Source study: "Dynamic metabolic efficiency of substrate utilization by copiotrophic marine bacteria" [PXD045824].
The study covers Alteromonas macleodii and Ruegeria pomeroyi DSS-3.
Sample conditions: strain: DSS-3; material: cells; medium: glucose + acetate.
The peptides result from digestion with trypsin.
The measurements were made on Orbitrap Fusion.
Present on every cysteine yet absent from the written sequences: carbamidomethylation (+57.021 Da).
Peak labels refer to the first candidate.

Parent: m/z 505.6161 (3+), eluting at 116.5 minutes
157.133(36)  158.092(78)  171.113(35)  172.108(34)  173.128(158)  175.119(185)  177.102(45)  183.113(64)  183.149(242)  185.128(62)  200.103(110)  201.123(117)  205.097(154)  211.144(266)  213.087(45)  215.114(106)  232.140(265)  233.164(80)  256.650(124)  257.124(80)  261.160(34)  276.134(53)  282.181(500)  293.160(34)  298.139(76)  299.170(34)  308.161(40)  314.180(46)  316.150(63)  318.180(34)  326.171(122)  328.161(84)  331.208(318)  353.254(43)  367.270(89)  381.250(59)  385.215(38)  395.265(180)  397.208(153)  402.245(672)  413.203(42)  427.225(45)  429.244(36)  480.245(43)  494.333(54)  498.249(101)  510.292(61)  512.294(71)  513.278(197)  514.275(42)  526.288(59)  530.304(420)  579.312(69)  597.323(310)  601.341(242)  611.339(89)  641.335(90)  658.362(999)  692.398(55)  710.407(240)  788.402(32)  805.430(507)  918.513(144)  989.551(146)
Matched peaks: 175.119 (y1 +R) | 232.140 (y2 +G) | 331.208 (y3 +V) | 402.245 (y4 +A) | 530.304 (y5 +Q) | 601.341 (y6 +A) | 658.362 (y7 +G) | 805.430 (y8 +F) | 918.513 (y9 +L) | 989.551 (y10 +A) | 201.123 (b2 +VT) | 316.150 (b3 +D) | 413.203 (b4 +P) | 526.288 (b5 +L) | 597.323 (b6 +A) | 710.407 (b7 +L) | 158.092 (y1-NH3) | 215.114 (y2-NH3) | 314.180 (y3-NH3) | 385.215 (y4-NH3) | 513.278 (y5-NH3) | 641.335 (y7-NH3) | 788.402 (y8-NH3) | 183.113 (b2-H2O) | 298.139 (b3-H2O) | 579.312 (b6-H2O) | 692.398 (b7-H2O) | 173.128 (a2) | 157.133 (internal LA-CO) | 171.113 (internal AV) | 172.108 (internal AQ-CO) | 177.102 (internal FG-CO) | 183.149 (internal PL-CO) | 185.128 (internal LA) | 200.103 (internal AQ) | 205.097 (internal FG) | 211.144 (internal PL) | 213.087 (internal DP) | 233.164 (internal LF-CO) | 257.124 (internal GAQ) | 261.160 (internal LF) | 276.134 (internal FGA) | 282.181 (internal PLA) | 299.170 (internal QAV) | 318.180 (internal LFG) | 326.171 (internal DPL) | 328.161 (internal GAQA) | 395.265 (internal PLAL) | 397.208 (internal DPLA)
Proposed peptides:
- VTDPLALFGAQAVGR: 0.99
Modifications: none | Formula: C68H111N19O20 | Error: +0.8 ppm | Backbone bonds with an ion: 13 of 14 | Taxon: Ruegeria pomeroyi | Observed mass: 1513.826 Da